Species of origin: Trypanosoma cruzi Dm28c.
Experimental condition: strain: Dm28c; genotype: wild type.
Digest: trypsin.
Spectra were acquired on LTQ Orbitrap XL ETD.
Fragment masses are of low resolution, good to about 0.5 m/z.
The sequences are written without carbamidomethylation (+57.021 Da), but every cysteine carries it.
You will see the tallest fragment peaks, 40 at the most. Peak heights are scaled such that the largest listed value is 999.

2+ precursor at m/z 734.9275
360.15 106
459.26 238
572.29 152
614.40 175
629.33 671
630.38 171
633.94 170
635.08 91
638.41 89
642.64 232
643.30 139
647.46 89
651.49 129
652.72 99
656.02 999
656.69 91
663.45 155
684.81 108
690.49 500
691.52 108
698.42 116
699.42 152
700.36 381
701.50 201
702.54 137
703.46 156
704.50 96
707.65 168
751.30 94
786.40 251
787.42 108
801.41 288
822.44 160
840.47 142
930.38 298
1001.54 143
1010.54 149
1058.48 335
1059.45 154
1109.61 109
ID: IALLGAETAGLVNRA
ID confidence: 99%
Mods: none; Calculated mass: 1467.8409 Da; Error: -0.3 ppm; Intensity explained: 53%; Protein match: Coatomer subunit alpha (TCDM_02435, V5DMR8)
Peaks accounted for: 629.33 is y6; 690.49 is b14^2; 700.36 is y7; 1058.48 is y11; 930.38 is y9; 801.41 is y8; 459.26 is y4; 701.50 is y7+i; 630.38 is y6+i; 822.44 is b9-H2O; 1059.45 is y11+i; 572.29 is y5; 1010.54 is b11; 1001.54 is y10; 840.47 is b9; 1109.61 is b12; 360.15 is y3; 751.30 is b8-H2O